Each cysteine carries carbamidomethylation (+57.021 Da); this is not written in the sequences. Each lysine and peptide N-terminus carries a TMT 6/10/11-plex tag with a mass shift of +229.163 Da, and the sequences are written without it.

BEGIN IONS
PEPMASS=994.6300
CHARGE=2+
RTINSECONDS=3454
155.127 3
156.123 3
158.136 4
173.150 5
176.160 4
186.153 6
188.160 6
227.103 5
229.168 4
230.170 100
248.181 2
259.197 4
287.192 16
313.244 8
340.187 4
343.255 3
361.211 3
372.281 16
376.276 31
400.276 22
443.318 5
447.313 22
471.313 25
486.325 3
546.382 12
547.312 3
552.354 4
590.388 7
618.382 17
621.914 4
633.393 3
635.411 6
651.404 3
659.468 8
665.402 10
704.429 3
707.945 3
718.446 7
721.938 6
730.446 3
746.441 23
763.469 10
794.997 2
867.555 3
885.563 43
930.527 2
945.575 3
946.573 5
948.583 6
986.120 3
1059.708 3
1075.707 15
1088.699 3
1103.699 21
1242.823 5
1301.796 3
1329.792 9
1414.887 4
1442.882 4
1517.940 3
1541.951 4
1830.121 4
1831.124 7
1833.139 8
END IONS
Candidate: GIAFQKPEIVAK, probability 0.99
Modifications: only the fixed ones; Elemental formula: C85[13C]12H161N18[15N]3O22; Precursor mass error: +0.8 ppm; Explained intensity: 80%; Cleavages seen: 10 of 11; Observed mass: 1987.245 Da; Stretches of unproven order: P7-E8
Assigned peaks:
- 227.10: int PE
- 230.17: intact tag
- 259.20: a1
- 287.19: b1
- 340.19: int PEI
- 372.28: a2
- 376.28: y1
- 400.28: b2
- 443.32: a3
- 447.31: y2
- 471.31: b3
- 486.33: int QK
- 546.38: y3
- 552.35: b6++
- 590.39: a4
- 618.38: b4
- 621.91: y7++
- 633.39: int FQK
- 659.47: y4
- 665.40: b8++
- 704.43: int AFQK
- 718.45: a5
- 721.94: b9++
- 730.45: int FQKP
- 746.44: b5
- 795.00: y10++
- 867.56: y6-H2O
- 885.56: y6
- 986.12: precursor-NH3++
- 1075.71: a6
- 1103.70: b6
- 1242.82: y7
- 1301.80: a8
- 1329.79: b8
- 1414.89: a9
- 1442.88: b9
- 1517.94: y9
- 1541.95: b10

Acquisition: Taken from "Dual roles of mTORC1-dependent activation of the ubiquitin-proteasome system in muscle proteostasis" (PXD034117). Source species: Mus musculus. Proteomics of mouse muscle with chronic mTORC1 stimulation through muscle-specific Tsc1 deletion, with or without PKB/Akt stimulation, compared with controls. The study tests how mTORC1 drives ubiquitin-proteasome system stimulation and muscle atrophy. The sample: material: skeletal muscle. Digestion protease: trypsin. The instrument was Q Exactive HF.